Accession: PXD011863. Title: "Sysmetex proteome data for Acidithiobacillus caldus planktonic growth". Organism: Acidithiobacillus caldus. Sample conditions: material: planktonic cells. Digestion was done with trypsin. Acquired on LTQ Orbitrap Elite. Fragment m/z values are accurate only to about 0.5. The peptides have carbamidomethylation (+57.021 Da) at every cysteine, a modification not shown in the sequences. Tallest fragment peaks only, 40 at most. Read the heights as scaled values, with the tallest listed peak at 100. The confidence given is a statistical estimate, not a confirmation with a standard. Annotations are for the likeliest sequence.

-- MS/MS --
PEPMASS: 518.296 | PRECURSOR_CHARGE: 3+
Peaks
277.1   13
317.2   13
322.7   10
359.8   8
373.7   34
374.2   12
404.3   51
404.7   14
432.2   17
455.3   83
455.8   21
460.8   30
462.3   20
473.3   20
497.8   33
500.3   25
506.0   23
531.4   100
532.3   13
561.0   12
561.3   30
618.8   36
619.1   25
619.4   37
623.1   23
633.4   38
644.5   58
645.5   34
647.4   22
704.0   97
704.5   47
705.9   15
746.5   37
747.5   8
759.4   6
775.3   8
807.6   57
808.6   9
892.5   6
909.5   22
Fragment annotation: {"432.2": "y4", "531.4": "y5 +V", "644.5": "y6 +L", "322.7": "y6++", "807.6": "y7 +Y", "404.3": "y7++", "460.8": "y8++ +I", "633.4": "b6", "746.5": "b7 +I", "373.7": "b7++", "909.5": "b8 +Y", "455.3": "b8++", "561.3": "b10++ +LV", "618.8": "b11++ +N[Deamidated]", "647.4": "b12++ +G", "704.0": "b13++ +I", "317.2": "y3 or b6++", "532.3": "y5 13C", "747.5": "b7 13C", "808.6": "y7 13C"}
Ranking:
1. EHVPVAIYLVN[Deamidated]GIK, probability 98%
Modified residues: deamidation on N11; Monoisotopic mass: 1551.8661 Da; Share of listed intensity explained: 66%; Bond coverage: 8 of 13; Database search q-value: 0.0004; Source protein: RNA-binding protein Hfq (hfq, A0A1E7YTU3); Location: 21-34